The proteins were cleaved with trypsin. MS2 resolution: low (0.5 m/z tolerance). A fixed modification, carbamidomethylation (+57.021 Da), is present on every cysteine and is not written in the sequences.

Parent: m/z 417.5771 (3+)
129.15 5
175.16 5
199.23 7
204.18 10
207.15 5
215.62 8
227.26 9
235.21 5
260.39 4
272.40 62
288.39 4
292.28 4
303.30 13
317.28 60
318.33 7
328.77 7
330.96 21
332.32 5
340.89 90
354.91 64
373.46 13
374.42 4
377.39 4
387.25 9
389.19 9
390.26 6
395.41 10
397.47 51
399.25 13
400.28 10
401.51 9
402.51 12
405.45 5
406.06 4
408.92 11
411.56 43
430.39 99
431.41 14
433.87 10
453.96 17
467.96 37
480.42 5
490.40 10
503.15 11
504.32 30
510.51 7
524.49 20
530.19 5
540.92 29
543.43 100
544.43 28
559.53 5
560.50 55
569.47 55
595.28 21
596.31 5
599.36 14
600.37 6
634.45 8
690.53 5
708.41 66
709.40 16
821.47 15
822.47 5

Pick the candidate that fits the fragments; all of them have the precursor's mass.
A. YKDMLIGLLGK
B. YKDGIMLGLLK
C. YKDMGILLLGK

YKDMGILLLGK (C).

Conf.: 99%
Fragment matches:
* 129.15 = y1-H2O
* 204.18 = y2
* 272.40 = y5(2+)
* 292.28 = b2
* 317.28 = y3
* 328.77 = y6(2+)
* 354.91 = b6(2+)
* 389.19 = b3-H2O
* 430.39 = y4
* 431.41 = y4 M+1
* 467.96 = b8(2+)
* 480.42 = y9(2+)
* 524.49 = b9(2+)
* 543.43 = y5
* 595.28 = b5
* 596.31 = b5 M+1
* 708.41 = b6
* 709.40 = b6 M+1
* 821.47 = b7
* 822.47 = b7 M+1